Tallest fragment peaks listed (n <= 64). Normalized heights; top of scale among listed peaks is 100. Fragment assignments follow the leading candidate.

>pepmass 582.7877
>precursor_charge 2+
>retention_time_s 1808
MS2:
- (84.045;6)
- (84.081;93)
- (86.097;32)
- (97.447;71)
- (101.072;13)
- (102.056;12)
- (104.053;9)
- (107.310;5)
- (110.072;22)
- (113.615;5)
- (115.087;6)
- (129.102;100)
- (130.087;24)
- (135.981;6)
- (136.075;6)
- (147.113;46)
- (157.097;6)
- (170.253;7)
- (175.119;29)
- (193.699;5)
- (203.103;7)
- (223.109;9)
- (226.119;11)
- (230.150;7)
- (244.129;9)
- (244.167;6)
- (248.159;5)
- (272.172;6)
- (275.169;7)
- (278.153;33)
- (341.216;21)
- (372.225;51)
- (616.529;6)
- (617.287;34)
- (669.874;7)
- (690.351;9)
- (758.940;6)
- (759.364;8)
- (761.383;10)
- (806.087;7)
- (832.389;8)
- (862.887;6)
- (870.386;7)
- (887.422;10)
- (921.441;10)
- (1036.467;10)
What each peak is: 147.113 (y1 +K); 278.153 (y2 +M); 921.441 (y8); 1036.467 (y9 +D); 244.129 (b2 +KD); 759.364 (b7); 887.422 (b8 +Q); 129.102 (y1-H2O); 130.087 (y1-NH3); 226.119 (b2-H2O); 84.045 (Q-NH3 immonium); 84.081 (K-NH3 immonium); 86.097 (L/I immonium); 101.072 (Q immonium); 104.053 (M immonium)
Leading candidate: KDNSNSLQMK
How sure: confident, 99%
Other candidates: nothing close
Modified residues: none
Chemical formula: C46H81N15O18S
Monoisotopic mass: 1163.5605 Da
Precursor error: +0.3 ppm
Share of listed intensity explained: 51%
Backbone bonds with an ion: 5 of 9
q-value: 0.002
From protein: RAS guanyl-releasing protein 2 (Rasgrp2, Q9QUG9)
Protein positions: 65-74
Species: Mus musculus
Precursor neutral mass: 1163.561 Da

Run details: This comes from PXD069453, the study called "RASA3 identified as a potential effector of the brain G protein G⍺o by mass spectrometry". The sample was obtained from Mus musculus. Experimental condition: material: whole brain lysate immunoprecipitate; treatment: anti-Gαo IP, GTPγS; dose: 100 µM nucleotide; extract: gel plug in-gel tryptic digest. Enzyme: trypsin. Peptides were fragmented with HCD and the spectra were recorded on Q Exactive Plus.